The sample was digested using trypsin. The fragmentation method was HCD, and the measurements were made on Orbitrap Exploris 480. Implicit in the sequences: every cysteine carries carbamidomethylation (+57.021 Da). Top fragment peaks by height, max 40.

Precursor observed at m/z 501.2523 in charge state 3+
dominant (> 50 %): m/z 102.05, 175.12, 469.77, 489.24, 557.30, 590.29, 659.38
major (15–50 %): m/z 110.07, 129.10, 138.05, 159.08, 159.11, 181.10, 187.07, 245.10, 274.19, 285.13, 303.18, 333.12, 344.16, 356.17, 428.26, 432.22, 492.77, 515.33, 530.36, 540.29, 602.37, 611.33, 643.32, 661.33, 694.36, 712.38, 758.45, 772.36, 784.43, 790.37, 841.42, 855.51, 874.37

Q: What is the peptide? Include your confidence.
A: FHALAATEATGEGAR, secure, 99%

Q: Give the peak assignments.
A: 102.05 [immonium E], 110.07 [immonium H], 159.08 [internal-TG], 175.12 [y_1+], 187.07 [internal-GE], 285.13 [b_2+], 303.18 [y_3+], 356.17 [b_3+], 432.22 [y_4+], 489.24 [y_5+], 540.29 [b_5+], 590.29 [y_6+], 611.33 [b_6+], 643.32 [y_7-H2O+], 661.33 [y_7+], 694.36 [b_7-H2O+], 712.38 [b_7+], 772.36 [y_8-H2O+], 790.37 [y_8+], 841.42 [b_8+]
Probably co-isolated: M[+15.9949]PVGSGALVR/2 at m/z 501.77, with 245.10 [b_2+], 274.19 [y_2+], 344.16 [b_3+], 515.33 [y_5+], 659.38 [y_7+], 758.45 [y_8+]